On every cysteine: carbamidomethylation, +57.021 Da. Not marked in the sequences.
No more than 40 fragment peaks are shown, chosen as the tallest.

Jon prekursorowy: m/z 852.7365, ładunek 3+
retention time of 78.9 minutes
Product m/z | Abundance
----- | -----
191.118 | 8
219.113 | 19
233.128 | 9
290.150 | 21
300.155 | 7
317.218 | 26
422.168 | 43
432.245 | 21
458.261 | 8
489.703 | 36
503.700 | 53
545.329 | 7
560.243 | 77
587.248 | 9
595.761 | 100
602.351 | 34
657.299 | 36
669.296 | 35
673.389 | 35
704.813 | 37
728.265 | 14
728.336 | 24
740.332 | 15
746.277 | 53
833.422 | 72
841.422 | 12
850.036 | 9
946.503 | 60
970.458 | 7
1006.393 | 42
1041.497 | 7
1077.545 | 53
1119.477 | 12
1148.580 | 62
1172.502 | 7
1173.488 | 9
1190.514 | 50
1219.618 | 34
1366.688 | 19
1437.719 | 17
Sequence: CPDATSNPYLAFAAMLCAGIDGIK
Confidence: 0.85
Also possible: PCDATSNPYLAFAAMLCAGIDGIK (confidence 0.10)
Two adjacent residues could be the other way round.
Calculated mass: 2555.1859 Da
Precursor error: +0.7 ppm
Backbone bonds with an ion: 14 of 23
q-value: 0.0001
Source protein: Glutamine synthetase (glnA, P77961)
Measured neutral mass: 2555.188 Da
Residues whose order the peaks leave open: C1-N7, P8-Y9, G22-K24
Peaks accounted for under the best match: 191.12: internal-AF-CO, 219.11: internal-AF, 290.15: internal-AFA, 317.22: y3, 432.25: y4, 545.33: y5, 602.35: y6, 673.39: y7, 728.27: b7-H2O, 746.28: b7, 833.42: y8, 946.50: y9, 1006.39: b9, 1077.55: y10, 1119.48: b10, 1148.58: y11, 1172.50: b11-H2O, 1173.49: b11-NH3, 1190.51: b11, 1219.62: y12, 1366.69: y13, 1437.72: y14

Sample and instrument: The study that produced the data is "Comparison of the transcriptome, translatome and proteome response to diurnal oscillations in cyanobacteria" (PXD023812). Derived from Synechocystis sp. PCC 6803 substr. GT-I. The sample: strain: PCC 6803 substrain GT-I; material: cells; medium: BG-11; setting: turbidostat photobioreactor, artificial day-night light regime, 7% CO2. Proteolytic enzyme: trypsin. Data were collected with HCD fragmentation on Q Exactive HF.